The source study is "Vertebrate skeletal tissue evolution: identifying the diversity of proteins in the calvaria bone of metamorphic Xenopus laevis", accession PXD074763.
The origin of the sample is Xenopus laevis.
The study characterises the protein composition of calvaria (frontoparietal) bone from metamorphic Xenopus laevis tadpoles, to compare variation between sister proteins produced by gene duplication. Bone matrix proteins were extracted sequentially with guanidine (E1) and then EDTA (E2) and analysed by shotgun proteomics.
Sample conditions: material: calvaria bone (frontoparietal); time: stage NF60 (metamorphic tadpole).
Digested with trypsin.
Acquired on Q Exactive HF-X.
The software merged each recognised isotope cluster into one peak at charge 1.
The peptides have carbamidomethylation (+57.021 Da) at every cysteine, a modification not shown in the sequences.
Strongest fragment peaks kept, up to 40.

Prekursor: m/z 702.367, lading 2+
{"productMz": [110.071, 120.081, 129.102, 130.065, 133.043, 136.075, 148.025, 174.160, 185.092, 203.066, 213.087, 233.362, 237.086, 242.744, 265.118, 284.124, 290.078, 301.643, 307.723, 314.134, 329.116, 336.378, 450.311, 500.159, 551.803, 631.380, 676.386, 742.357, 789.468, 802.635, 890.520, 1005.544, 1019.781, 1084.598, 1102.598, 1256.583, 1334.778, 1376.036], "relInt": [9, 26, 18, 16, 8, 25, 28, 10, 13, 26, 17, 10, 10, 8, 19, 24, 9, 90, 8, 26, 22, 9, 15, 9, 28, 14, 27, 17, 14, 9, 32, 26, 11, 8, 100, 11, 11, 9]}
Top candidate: DSVPDTLLSDLTK - very high
Modified residues: none | Molecular formula: C60H102N14O24 | Bond coverage: 6 of 12 | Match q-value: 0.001 | Source protein: Macrophage migration inhibitory factor (mif, Q76BK2) | Residues: 13-25 | Organism: Xenopus laevis
Annotation:
y6: 676.39
y7: 789.47
y8: 890.52
y9: 1005.54
y10: 1102.60
y10++: 551.80
b2: 203.07
y1-H2O: 129.10
b3-H2O: 284.12
int PDT: 314.13